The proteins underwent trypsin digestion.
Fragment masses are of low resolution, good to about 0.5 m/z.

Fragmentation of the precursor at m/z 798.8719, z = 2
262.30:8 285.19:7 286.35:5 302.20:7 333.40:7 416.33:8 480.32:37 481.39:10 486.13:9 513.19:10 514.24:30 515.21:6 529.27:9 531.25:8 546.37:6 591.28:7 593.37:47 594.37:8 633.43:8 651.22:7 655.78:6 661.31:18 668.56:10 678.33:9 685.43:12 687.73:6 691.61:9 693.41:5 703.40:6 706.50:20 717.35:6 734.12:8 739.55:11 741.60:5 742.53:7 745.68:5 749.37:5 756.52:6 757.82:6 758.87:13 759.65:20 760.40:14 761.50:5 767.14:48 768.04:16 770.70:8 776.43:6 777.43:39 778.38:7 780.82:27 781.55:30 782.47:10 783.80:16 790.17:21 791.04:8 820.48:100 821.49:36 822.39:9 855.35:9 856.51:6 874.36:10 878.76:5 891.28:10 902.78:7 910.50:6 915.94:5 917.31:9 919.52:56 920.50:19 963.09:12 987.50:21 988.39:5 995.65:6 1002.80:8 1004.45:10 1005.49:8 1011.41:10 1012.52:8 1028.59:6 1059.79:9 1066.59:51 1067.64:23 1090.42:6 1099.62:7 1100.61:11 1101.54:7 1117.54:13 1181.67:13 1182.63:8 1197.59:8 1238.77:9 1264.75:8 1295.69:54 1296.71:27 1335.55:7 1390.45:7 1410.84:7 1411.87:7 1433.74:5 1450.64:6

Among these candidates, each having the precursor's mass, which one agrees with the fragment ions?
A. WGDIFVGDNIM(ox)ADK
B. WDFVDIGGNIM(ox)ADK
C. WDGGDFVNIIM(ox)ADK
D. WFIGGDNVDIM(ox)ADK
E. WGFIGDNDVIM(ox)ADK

C, WDGGDFVNIIM(ox)ADK. Series b and y, matched ions: 12 for A, 14 for B, 24 for C, 11 for D and 11 for E.

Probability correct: 0.99
Marked peaks: 820.48 -> y7+, 919.52 -> y8+, 1295.69 -> y12+, 1066.59 -> y9+, 593.37 -> y5+, 777.43 -> b7+, 480.32 -> y4+, 821.49 -> y7+ isotope, 514.24 -> b5-NH3+, 1296.71 -> y12+ isotope, 1067.64 -> y9+ isotope, 987.50 -> b9-NH3+, 790.17 -> precursor-H2O++, 706.50 -> y6+, 920.50 -> y8+ isotope, 661.31 -> b6-NH3+, 1117.54 -> b10+, 1181.67 -> y10+, 1100.61 -> b10-NH3+, 891.28 -> b8+, 481.39 -> y4+ isotope, 1004.45 -> b9+, 513.19 -> b5-H2O+, 874.36 -> b8-NH3+, 1238.77 -> y11+, 678.33 -> b6+, 416.33 -> b4+, 1182.63 -> y10+ isotope, 594.37 -> y5+ isotope, 1264.75 -> b11+, 262.30 -> y2+, 531.25 -> b5+, 285.19 -> b2-NH3+, 1099.62 -> b10-H2O+, 1101.54 -> b10-NH3+ isotope, 1411.87 -> y13+ isotope, 302.20 -> b2+, 778.38 -> b7+ isotope, 1335.55 -> b12+, 1410.84 -> y13+, 515.21 -> b5-NH3+ isotope, 1450.64 -> b13+, 749.37 -> a7+, 988.39 -> b9-NH3+ isotope, 1433.74 -> b13-NH3+